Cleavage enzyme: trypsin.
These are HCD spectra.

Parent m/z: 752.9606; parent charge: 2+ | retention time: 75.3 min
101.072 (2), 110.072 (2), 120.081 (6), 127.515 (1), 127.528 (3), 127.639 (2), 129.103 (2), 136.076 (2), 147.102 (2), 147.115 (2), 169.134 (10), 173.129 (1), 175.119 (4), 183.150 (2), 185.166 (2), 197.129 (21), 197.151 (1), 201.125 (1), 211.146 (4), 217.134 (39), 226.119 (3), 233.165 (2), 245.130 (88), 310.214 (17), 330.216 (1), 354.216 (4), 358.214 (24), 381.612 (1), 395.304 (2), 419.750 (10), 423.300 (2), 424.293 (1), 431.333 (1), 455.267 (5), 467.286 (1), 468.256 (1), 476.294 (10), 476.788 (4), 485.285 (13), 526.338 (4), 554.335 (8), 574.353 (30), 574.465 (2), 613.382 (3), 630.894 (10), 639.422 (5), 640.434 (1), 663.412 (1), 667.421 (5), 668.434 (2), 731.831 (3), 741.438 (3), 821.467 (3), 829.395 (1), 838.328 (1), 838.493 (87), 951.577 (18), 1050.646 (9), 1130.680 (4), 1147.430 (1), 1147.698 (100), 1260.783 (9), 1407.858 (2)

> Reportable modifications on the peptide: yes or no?
No.

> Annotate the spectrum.
175.12  y1
485.29  y5
613.38  y6
741.44  y7
838.49  y8
419.75  y8(2+)
951.58  y9
476.29  y9(2+)
1050.65  y10
1147.70  y11
574.35  y11(2+)
1260.78  y12
630.89  y12(2+)
1407.86  y13
245.13  b2
358.21  b3
455.27  b4
554.34  b5
667.42  b6
468.26  y5-NH3
821.47  y8-NH3
1130.68  y11-NH3
217.13  a2
330.22  a3
526.34  a5
639.42  a6
169.13  internal PV-CO
183.15  internal LP-CO
197.13  internal PV
211.15  internal LP
226.12  internal PQ
310.21  internal LPV
354.22  internal PQK
423.30  internal LPVL
101.07  Q immonium
120.08  F immonium

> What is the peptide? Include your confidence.
PFLPVLPQKPGGVR (99%)

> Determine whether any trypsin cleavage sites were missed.
It has none.